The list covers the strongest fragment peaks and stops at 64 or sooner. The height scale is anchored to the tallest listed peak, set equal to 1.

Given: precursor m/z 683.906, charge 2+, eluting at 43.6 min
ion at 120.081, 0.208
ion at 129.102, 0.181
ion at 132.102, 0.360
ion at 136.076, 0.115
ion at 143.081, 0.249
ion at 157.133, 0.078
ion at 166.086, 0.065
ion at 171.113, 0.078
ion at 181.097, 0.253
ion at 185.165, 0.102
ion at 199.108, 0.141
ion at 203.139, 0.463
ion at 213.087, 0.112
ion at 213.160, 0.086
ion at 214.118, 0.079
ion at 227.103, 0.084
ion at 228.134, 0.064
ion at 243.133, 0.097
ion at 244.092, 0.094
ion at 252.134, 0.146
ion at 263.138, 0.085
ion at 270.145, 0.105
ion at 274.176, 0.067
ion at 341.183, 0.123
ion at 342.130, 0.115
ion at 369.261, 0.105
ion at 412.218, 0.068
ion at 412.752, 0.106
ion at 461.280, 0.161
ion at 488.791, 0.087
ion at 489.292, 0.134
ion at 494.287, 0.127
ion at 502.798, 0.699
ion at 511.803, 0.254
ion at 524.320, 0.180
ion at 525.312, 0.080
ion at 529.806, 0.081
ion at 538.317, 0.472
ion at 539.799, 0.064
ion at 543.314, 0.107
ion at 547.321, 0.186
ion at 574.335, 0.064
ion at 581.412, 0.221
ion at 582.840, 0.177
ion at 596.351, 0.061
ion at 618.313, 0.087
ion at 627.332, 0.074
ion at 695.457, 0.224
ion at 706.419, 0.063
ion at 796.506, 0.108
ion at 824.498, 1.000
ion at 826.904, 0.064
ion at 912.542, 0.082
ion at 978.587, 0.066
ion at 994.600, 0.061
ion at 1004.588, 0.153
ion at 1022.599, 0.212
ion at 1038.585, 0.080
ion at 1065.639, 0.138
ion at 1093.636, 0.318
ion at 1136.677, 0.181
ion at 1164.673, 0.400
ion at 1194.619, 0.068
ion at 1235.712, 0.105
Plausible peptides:
* VLRVINEPTAAAL (confidence 99%)
Modifications: none
Calculated monoisotopic mass: 1365.7980 Da
Share of listed intensity explained: 76%
Bond coverage: 10 of 12
Protein match: Stress-70 protein, mitochondrial (HSPA9, P38646)
Residues: 216-228
Specificity: one end was not made by the enzyme
Order not shown by the fragments: V1-L2, V4-I5
What each peak is:
y1	132.102
AA internal	143.081
PT-CO internal	171.113
PT-H2O internal	181.097
a2	185.165
PT internal	199.108
y2	203.139
b2	213.160
AAA internal	214.118
EP internal	227.103
IN internal	228.134
NE internal	244.092
PTA-H2O internal	252.134
PTA internal	270.145
y3	274.176
PTAA internal	341.183
b3	369.261
PTAAA internal	412.218
b7^2	412.752
b8^2	461.280
b9-H2O^2	502.798
b9^2	511.803
b10-H2O^2	538.317
y6	543.314
b10^2	547.321
b5	581.412
b11^2	582.840
b6	695.457
a7	796.506
b7	824.498
a9	994.600
b9-H2O	1004.588
b9	1022.599
a10	1065.639
b10	1093.636
a11	1136.677
b11	1164.673
b12	1235.712

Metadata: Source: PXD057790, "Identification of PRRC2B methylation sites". The origin of the sample is Homo sapiens. Anti-HA immunoprecipitation from HEK 293T cells; S-trap digestion with chymotrypsin, reduction and alkylation, Oasis HLB cleanup; nanoAcquity nanoLC on Q Exactive Plus, DDA Top10; Proteome Discoverer search for arginine methylation. Recorded for this sample: strain: HEK 293T; extract: chymotrypsin digest. Enzymatic digestion was performed using chymotrypsin. The peptide ions were fragmented by HCD.